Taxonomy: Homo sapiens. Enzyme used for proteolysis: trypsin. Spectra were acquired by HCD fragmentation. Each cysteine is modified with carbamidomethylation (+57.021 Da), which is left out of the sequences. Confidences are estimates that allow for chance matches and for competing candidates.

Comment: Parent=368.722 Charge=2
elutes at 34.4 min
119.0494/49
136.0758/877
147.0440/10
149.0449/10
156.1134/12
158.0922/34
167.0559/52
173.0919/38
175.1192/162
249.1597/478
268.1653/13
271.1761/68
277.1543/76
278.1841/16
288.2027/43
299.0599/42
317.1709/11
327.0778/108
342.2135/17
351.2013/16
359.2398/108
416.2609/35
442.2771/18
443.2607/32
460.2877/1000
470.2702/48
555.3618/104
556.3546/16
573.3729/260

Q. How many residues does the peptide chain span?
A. It contains 6 residues.

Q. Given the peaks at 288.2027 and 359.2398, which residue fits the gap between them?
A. The difference is 71.0371, which corresponds to alanine (A), residue mass 71.0371.

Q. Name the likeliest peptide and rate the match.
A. YLTALR - 0.99

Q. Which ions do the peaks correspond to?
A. 136.0758 -> imm(Y), 158.0922 -> y(1)-NH3+, 173.0919 -> int TA, 175.1192 -> y(1)+, 249.1597 -> a(2)+, 271.1761 -> y(2)-NH3+, 277.1543 -> b(2)+, 278.1841 -> y(5)-H2O++, 288.2027 -> y(2)+, 342.2135 -> y(3)-NH3+, 359.2398 -> y(3)+, 442.2771 -> y(4)-H2O+, 443.2607 -> y(4)-NH3+, 460.2877 -> y(4)+, 555.3618 -> y(5)-H2O+, 573.3729 -> y(5)+